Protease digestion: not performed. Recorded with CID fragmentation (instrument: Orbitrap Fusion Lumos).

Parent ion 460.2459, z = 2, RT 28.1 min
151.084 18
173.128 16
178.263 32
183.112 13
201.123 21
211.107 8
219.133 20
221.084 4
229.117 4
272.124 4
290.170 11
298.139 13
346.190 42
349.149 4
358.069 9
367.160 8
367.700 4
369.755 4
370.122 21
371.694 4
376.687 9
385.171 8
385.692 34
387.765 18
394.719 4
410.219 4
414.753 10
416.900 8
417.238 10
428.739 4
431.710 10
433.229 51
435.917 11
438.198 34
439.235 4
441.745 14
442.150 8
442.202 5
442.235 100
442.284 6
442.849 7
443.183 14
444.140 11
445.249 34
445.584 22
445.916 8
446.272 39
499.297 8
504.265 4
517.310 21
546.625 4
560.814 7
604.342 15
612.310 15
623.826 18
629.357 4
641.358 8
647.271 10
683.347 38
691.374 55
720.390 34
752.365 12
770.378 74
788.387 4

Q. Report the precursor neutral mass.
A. The calculation (m/z − 1.00728) × 2 returns 918.477 Da.

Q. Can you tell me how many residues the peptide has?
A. Length: 9 residues.

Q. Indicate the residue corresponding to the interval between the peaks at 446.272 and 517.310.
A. Gap 71.038: alanine (A), residue mass 71.037.

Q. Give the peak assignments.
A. y2 +SI at 219.13, y3 +A at 290.17, y4 +R at 446.27, y5 +A at 517.31, y6 +S at 604.34, y7 +S at 691.37, y7(2+) at 346.19, b2 +EV at 229.12, b8 at 788.39, y5-H2O at 499.30, b2-H2O at 211.11, b3-H2O at 298.14, b4-H2O at 385.17, b6-H2O at 612.31, b7-H2O at 683.35, b8-H2O at 770.38, b8-H2O(2+) at 385.69, a2 at 201.12

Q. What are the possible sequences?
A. EVSSARASI
Confidence: 99%

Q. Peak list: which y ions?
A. y2, y3, y4, y5, y6 and y7.